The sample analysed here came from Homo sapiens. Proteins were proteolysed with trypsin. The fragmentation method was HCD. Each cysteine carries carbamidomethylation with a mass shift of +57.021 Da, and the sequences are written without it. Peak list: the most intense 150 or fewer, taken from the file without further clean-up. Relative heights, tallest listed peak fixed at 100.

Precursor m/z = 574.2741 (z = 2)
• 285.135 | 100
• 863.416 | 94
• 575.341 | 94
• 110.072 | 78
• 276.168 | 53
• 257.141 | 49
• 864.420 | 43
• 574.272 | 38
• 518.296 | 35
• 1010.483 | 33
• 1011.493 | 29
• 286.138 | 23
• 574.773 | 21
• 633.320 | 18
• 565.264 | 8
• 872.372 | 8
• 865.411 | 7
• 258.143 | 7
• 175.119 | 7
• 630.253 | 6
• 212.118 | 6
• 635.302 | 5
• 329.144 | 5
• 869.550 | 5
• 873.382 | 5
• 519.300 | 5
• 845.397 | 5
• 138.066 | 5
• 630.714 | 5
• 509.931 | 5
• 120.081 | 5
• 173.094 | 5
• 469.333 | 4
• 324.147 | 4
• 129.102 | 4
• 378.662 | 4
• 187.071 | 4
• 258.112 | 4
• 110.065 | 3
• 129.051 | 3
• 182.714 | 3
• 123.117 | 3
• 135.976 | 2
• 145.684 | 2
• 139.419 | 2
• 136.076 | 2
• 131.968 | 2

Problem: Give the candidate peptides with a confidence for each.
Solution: HFTEDIQ[Deamidated]TR, secure

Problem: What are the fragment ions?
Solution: 110.072 (imm. H) | 120.081 (imm. F) | 175.119 (y1+) | 257.141 (a2+) | 258.112 (b4++) | 258.143 (a2+ isotope) | 276.168 (y2+) | 285.135 (b2+) | 286.138 (b2+ isotope) | 518.296 (y4+) | 519.300 (y4+ isotope) | 565.264 (parent-H2O++) | 574.272 (parent++) | 574.773 (parent++ isotope) | 630.253 (b5+) | 633.320 (y5+) | 845.397 (y7-H2O+) | 863.416 (y7+) | 864.420 (y7+ isotope) | 872.372 (b7+) | 873.382 (b7+ isotope) | 1010.483 (y8+) | 1011.493 (y8+ isotope)

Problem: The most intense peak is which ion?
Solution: Peak m/z 285.135 -> b2+: the first 2 residues (HF), charge 1+.

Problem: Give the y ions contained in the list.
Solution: y1, y2, y4, y5, y7 and y8.